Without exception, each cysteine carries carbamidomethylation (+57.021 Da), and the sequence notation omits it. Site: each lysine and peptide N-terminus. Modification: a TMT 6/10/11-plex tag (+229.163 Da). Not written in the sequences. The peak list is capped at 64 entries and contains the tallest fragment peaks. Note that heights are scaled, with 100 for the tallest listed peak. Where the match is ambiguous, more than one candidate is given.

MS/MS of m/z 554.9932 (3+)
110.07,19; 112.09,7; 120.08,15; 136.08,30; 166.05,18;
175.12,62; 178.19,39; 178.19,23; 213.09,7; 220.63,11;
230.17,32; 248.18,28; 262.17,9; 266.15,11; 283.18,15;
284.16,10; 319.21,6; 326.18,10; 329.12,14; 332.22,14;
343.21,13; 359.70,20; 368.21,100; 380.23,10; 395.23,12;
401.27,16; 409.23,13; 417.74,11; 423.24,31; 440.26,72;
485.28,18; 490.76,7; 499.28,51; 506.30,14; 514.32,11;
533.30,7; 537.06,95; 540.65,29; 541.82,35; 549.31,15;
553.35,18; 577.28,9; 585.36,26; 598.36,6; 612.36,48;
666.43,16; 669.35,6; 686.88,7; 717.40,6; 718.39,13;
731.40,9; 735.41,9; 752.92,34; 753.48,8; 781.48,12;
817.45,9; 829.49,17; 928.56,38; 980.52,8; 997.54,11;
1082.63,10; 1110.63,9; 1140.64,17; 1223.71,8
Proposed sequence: HRPDVYLLPPAR
Conf.: high
Modified residues: only the fixed ones; Molecular formula: C74[13C]4H124N21[15N]O18; Monoisotopic mass: 1661.9568 Da; Backbone bonds with an ion: 8 of 11; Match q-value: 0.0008; Termini: one end was not made by the enzyme; Residues whose order the peaks leave open: H1-R2, P3-D4, P10-A11
Ion assignments: y1 +R (175.12), y3 +PA (343.21), y4 +P (440.26), y4++ (220.63), y5 +L (553.35), y6 +L (666.43), y7 +Y (829.49), y8 +V (928.56), y10 +PD (1140.64), b2++ +HR (262.17), b4 +PD (735.41), b4++ (368.21), b5++ +V (417.74), b6 +Y (997.54), b6++ (499.28), b7 +L (1110.63), b8 +L (1223.71), b8++ (612.36), y3-NH3 (326.18), y4-NH3 (423.24), b2-NH3 (506.30), b4-H2O (717.40), b4-NH3 (718.39), b4-NH3++ (359.70), b5-NH3 (817.45), b5-NH3++ (409.23), b6-NH3 (980.52), b6-NH3++ (490.76), a7 (1082.63), internal PD (213.09), internal PPA (266.15), imm(H) (110.07), imm(R-NH3) (112.09), imm(Y) (136.08), whole tag (230.17)

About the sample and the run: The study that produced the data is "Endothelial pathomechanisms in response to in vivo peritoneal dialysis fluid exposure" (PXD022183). Biological source: Homo sapiens. Enzyme: trypsin. Instrument: Q Exactive; fragmentation: HCD.